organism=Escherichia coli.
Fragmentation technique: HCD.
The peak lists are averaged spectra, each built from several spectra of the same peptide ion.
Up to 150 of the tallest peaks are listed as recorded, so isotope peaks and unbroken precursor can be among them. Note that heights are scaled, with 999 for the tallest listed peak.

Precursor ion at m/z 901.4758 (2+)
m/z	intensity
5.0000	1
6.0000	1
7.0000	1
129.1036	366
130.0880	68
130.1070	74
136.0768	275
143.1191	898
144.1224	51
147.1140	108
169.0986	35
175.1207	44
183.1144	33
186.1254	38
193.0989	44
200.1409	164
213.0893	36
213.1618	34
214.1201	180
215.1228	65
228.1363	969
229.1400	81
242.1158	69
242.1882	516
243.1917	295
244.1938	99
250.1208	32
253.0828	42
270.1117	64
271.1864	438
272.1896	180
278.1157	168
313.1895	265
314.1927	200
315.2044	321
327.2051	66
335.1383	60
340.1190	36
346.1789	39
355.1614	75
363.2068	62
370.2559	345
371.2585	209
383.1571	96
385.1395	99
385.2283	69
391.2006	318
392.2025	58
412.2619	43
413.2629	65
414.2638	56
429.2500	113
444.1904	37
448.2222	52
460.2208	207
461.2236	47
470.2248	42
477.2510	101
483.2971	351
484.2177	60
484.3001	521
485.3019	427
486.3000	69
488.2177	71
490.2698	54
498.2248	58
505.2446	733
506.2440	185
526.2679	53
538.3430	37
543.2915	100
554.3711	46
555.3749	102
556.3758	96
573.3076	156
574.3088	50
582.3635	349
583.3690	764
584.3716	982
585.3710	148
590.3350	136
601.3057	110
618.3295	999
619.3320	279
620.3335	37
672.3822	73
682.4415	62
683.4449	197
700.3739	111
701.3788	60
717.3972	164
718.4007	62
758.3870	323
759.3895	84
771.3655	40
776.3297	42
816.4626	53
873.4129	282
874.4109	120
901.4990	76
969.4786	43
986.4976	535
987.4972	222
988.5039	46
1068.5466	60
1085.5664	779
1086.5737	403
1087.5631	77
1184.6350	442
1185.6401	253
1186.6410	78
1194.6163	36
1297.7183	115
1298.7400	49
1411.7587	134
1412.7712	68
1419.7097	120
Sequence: (cam)-LGYNLVVLDSQNNPAK
Estimated probability: 99%
Other contenders: none
Modified residues: carbamidomethylation on the N-terminus; Chemical formula: C79H128N22O26; Theoretical neutral mass: 1800.9370 Da; Matched intensity: 57%; Bonds covered: 12 of 15; Protein match: Ribose import binding protein RbsB (rbsB, P02925); Taxon: Escherichia coli; Order taken from the database: L1-G2, S10-Q11, P14-A15
Fragment matches: 618.33 (b5), 228.14 (b2), 143.12 (a1), 1085.57 (y10), 505.24 (b4), 986.50 (y9), 1184.64 (y11), 1086.57 (y10+i), 129.10 (y1-H2O), 758.39 (y7), 315.20 (y3), 391.20 (b3), 873.41 (y8), 619.33 (b5+i), 136.08 (immonium Y), 1185.64 (y11+i), 987.50 (y9+i), 506.24 (b4+i), 278.12 (int YN), 717.40 (b6), 200.14 (a2), 590.34 (a5), 1411.76 (y13), 874.41 (y8+i), 1297.72 (y12), 429.25 (y4), 700.37 (b6-NH3), 601.31 (b5-NH3), 147.11 (y1), 477.25 (a4), 543.29 (y5), 759.39 (y7+i), 229.14 (b2+i), 1186.64 (y11+2i), 1087.56 (y10+2i), 130.11 (y1-H2O+i), 488.22 (b4-NH3), 130.09 (y1-NH3), 1412.77 (y13+i), 327.21 (int NLV), 718.40 (b6+i), 363.21 (a3), 701.38 (b6-NH3+i), 1068.55 (y10-NH3), 335.14 (int GYN), 392.20 (b3+i), 490.27 (int YNLV), 526.27 (y5-NH3), 816.46 (b7), 448.22 (int GYNL), 144.12 (a1+i), 1298.74 (y12+i), 988.50 (y9+2i), 969.48 (y9-NH3), 620.33 (b5+2i), 444.19 (int SQNN), 169.10 (int PA), 213.16 (int LV), 250.12 (int YN-CO)